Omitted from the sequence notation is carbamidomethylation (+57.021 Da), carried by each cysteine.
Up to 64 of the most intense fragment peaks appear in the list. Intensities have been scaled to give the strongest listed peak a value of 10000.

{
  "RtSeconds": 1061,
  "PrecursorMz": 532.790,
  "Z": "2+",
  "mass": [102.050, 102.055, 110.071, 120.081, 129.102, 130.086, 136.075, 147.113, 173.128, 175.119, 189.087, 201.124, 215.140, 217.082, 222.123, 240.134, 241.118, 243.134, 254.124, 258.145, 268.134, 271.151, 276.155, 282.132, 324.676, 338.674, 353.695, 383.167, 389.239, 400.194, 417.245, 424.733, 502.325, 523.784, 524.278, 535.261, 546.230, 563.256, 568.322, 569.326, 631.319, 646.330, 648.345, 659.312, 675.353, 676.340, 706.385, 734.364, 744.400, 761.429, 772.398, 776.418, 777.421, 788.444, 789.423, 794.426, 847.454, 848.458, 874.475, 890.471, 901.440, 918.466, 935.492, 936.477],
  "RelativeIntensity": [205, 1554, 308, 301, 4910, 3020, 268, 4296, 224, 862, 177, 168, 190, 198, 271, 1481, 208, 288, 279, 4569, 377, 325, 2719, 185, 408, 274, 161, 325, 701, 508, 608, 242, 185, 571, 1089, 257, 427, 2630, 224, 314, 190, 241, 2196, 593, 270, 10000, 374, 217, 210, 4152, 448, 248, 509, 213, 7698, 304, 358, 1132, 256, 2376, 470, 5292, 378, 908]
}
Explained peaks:
ion	m/z
y1+	147.113
y2+	276.155
y3+	389.239
y4+	502.325
y6+	794.426
b2+	271.151
b3+	400.194
b4+	563.256
b4++	282.132
b5+	676.340
b5++	338.674
b6+	789.423
b7+	918.466
y1-H2O+	129.102
y1-NH3+	130.086
y2-H2O+	258.145
y6-H2O+	776.418
b2-NH3+	254.124
b3-NH3+	383.167
b4-NH3+	546.230
b5-NH3+	659.312
b6-NH3+	772.398
b7-NH3+	901.440
a4+	535.261
a5+	648.345
a6+	761.429
a7+	890.471
prec-H2O++	523.784
prec-NH3++	524.278
IE-CO internal	215.140
IE internal	243.134
immonium E	102.055
immonium Y	136.075
Putative IDs: {"NREYLIEK": "99%"}
Modified residues: none
Molecular formula: C47H77N13O15
Calculated mass: 1063.5662 Da
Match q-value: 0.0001
From protein: STE20/SPS1-related proline-alanine-rich protein kinase (STK39, Q9UEW8)
Taxon: Homo sapiens

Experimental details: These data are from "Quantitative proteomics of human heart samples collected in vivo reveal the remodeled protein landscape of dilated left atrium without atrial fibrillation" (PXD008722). The sample was sourced from Homo sapiens. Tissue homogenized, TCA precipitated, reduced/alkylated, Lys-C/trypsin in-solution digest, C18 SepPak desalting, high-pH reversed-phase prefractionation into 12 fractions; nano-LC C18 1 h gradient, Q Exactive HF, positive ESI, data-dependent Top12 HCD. The sample: material: right atrium biopsy; clinical group: mitral valve regurgitation; fraction: 4. Digestion of the proteins employed trypsin. Fragmentation was carried out by HCD.